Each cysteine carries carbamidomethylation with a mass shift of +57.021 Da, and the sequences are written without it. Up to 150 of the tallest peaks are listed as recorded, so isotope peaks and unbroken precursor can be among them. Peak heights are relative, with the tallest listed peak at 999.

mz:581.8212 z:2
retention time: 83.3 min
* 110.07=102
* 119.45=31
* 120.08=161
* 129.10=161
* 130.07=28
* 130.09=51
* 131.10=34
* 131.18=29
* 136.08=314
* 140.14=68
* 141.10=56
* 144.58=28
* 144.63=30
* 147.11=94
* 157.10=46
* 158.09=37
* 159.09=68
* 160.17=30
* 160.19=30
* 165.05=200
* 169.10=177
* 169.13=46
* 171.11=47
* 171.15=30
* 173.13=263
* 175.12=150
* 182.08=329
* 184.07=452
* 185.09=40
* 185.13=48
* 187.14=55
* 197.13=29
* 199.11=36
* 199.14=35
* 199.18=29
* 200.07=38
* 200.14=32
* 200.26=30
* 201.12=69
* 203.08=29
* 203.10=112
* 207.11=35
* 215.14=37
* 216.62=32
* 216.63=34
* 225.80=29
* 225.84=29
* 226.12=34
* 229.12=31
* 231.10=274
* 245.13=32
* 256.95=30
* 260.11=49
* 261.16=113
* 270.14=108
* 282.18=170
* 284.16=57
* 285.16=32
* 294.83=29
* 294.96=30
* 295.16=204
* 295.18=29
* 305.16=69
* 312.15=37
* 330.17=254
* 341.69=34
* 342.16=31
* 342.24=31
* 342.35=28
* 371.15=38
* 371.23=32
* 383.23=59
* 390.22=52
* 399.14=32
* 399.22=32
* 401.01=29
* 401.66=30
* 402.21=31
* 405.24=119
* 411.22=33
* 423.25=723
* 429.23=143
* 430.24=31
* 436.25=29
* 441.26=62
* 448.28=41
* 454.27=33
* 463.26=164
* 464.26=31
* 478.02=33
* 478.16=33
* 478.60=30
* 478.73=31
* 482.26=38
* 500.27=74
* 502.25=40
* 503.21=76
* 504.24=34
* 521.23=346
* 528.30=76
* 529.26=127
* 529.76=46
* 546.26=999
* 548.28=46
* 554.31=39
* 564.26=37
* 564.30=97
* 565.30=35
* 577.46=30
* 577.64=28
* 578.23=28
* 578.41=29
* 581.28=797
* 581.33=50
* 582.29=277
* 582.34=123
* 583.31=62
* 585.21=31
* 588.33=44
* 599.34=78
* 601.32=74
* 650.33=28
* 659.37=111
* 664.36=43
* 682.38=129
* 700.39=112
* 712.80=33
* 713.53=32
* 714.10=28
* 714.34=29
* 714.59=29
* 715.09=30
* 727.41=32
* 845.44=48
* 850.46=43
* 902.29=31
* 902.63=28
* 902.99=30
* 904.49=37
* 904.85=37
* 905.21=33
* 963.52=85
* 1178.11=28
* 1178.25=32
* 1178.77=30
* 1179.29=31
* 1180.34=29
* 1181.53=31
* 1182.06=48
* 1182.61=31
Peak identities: Y immonium at 136.08, y1 at 182.08, a2 at 203.10, b2 at 231.10, int ATP at 270.14, int PAL at 282.18, y2 at 295.16, b3-H2O at 312.15, b3 at 330.17, int VVAT at 371.23, int TPAL at 383.23, b4-H2O at 411.22, b4 at 429.23, b4 isotope at 430.24, y4 at 463.26, y4 isotope at 464.26, b5 at 528.30, y5 at 564.30, y5 isotope at 565.30, b6 at 599.34, b7-H2O at 682.38, b7 at 700.39, b9-H2O at 850.46
Best hit: TEVVVATPALY
Reliability: confident
Calculated mass: 1161.6281 Da
Matched intensity: 23%
Bonds covered: 8 of 10
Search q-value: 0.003
From protein: Triosephosphate isomerase (A0A0F7SU72)
Cleavage: one end was not made by the enzyme

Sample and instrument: The sample was taken from Phaffia rhodozyma. Sample details: strain: CBS 6938; material: cells; time: 12 h culture; extract: K-ε-GG ubiquitin remnant peptide enrichment. Digest: trypsin. The spectra come from Q Exactive HF-X, and fragmentation was by HCD.